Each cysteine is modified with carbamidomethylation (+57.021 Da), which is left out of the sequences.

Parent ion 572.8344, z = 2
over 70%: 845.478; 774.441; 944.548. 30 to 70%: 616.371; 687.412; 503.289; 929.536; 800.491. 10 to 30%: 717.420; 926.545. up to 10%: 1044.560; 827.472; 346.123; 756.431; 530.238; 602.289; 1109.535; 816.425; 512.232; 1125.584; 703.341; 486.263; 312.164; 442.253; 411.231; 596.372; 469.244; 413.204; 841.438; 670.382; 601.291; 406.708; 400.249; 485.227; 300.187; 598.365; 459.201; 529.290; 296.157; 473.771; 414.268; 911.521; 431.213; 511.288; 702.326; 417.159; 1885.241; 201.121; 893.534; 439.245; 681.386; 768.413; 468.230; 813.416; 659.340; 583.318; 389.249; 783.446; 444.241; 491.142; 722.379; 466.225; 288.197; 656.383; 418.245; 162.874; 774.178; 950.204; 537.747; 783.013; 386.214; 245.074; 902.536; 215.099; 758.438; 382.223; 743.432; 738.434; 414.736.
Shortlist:
#1 TVVAGTLGSALR: 99%
PTMs: none | Elemental formula: C49H89N15O16 | Explained intensity: 63% | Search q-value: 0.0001 | Source protein: Calcium-transporting ATPase (PDIGIT_LOCUS1815, A0A9W4XQC6) | Protein positions: 609-620 | Measured neutral mass: 1143.654 Da | Termini: one end was not made by the enzyme | Residues whose order the peaks leave open: T1-V2, G8-A10, L11-R12
Labelled peaks: 288.197: y2 +LR, 503.289: y5 +GSA, 616.371: y6 +L, 717.420: y7 +T, 774.441: y8 +G, 845.478: y9 +A, 944.548: y10 +V, 201.121: b2 +TV, 300.187: b3 +V, 529.290: b6 +AGT, 486.263: y5-NH3, 598.365: y6-H2O, 756.431: y8-H2O, 827.472: y9-H2O, 926.545: y10-H2O, 511.288: b6-H2O, 681.386: b8-H2O, 768.413: b9-H2O

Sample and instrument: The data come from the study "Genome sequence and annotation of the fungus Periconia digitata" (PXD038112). Sample from Periconia digitata. Experimental condition: strain: Y3 (CNCM I-4278); material: mycelium. Digestion enzyme: trypsin. The instrument was timsTOF Pro.